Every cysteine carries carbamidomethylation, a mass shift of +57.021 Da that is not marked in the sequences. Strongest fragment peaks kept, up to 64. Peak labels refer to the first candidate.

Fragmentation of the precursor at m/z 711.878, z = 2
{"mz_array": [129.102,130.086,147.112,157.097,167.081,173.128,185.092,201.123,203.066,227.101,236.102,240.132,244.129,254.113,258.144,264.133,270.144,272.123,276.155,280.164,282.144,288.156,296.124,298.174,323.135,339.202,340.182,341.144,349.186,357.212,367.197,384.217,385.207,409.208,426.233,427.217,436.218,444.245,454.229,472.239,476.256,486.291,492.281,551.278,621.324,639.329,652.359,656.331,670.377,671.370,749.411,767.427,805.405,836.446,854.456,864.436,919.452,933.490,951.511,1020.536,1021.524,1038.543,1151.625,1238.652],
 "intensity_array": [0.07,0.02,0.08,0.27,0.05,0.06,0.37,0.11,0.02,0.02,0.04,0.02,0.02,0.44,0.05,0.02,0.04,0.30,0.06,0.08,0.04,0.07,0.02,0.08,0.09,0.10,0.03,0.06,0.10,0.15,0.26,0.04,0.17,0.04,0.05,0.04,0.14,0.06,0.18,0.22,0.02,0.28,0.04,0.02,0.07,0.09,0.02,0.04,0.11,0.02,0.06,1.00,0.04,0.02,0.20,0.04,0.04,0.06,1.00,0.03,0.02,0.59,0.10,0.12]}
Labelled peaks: {"129.10": "y1-H2O", "130.09": "y1-NH3", "147.11": "y1", "157.10": "a2", "167.08": "b2-H2O", "173.13": "int. SL-CO", "185.09": "b2", "201.12": "int. SL", "244.13": "a3", "254.11": "b3-H2O", "258.14": "y2-H2O", "264.13": "int. PSP-H2O", "270.14": "int. SLS-H2O", "272.12": "b3", "276.16": "y2", "280.16": "int. PSL-H2O", "282.14": "int. PSP", "288.16": "int. SLS", "298.17": "int. PSL", "357.21": "a4", "367.20": "b4-H2O", "384.22": "y7^2", "385.21": "b4", "427.22": "int. SPIE", "444.25": "a5", "454.23": "b5-H2O", "472.24": "b5", "476.26": "y9^2", "486.29": "y4", "492.28": "int. PPSPI", "551.28": "b6-H2O", "621.32": "int. PPSPIE", "652.36": "y6-H2O", "670.38": "y6", "749.41": "y7-H2O", "767.43": "y7", "836.45": "y8-H2O", "854.46": "y8", "919.45": "b10-H2O", "951.51": "y9", "1020.54": "y10-H2O", "1021.52": "y10-NH3", "1038.54": "y10", "1151.63": "y11", "1238.65": "y12"}
Rank 1: SPSLSPSPPSPIEK (toss-up) or SPSLSPSPPSPLEK (toss-up)
Mass alone cannot separate the I and L versions.
Neutral mass: 1421.741 Da

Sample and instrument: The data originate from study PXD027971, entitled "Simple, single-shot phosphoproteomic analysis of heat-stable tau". The study covers Macaca mulatta and Rattus norvegicus. Experimental condition: material: dorsolateral prefrontal cortex; time: 7 years of age; age group: young; extract: heat-stable fraction, total lysate (unenriched). Protease used: trypsin. MS used: Q Exactive.